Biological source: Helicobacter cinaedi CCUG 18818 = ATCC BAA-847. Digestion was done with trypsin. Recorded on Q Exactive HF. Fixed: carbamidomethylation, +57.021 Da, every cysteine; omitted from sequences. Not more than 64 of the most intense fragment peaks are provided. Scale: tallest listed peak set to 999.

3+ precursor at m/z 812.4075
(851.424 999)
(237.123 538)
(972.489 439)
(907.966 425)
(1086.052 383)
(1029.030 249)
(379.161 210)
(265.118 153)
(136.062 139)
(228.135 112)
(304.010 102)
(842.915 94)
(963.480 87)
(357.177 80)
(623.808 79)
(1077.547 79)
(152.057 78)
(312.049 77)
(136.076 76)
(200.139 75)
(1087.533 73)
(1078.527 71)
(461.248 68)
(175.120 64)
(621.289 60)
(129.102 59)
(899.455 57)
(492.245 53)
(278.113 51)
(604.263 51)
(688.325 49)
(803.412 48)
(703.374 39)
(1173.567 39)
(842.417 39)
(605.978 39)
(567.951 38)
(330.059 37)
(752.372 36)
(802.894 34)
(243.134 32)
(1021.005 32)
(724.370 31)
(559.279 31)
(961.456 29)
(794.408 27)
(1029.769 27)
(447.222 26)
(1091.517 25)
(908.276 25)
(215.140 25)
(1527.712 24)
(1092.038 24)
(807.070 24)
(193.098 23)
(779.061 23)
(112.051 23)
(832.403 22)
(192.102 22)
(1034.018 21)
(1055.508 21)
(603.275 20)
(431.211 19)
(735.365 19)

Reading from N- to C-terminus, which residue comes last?
It is arginine (R).

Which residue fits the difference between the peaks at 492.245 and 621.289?
A residue mass of 129.043, that of glutamate (E), matches the observed gap of 129.044.

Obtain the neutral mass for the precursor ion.
Take the m/z, subtract 1.00728, multiply what remains by 3, and you get 2434.201 Da.

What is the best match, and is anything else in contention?
1. TYNLEIPTKEEREEIEQSAR (firm)

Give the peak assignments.
851.424 (y14^2+) | 237.123 (a2) | 972.489 (y16^2+) | 907.966 (y15^2+) | 1086.052 (y18^2+) | 1029.030 (y17^2+) | 379.161 (b3) | 265.118 (b2) | 228.135 (int. NL) | 842.915 (y14-17^2+) | 963.480 (y16-18^2+) | 357.177 (int. NLE) | 623.808 (y10^2+) | 1077.547 (y18-17^2+) | 136.076 (imm(Y)) | 200.139 (int. NL-28) | 461.248 (y4) | 175.120 (y1) | 621.289 (b5) | 899.455 (y15-17^2+) | 492.245 (b4) | 278.113 (int. YN) | 604.263 (b5-17) | 688.325 (y11^2+) | 703.374 (y6) | 842.417 (y14-18^2+) | 752.372 (y12^2+) | 802.894 (y13^2+) | 243.134 (int. LE) | 724.370 (y18^3+) | 559.279 (y9^2+) | 961.456 (y8) | 215.140 (int. LE-28) | 603.275 (b5-18)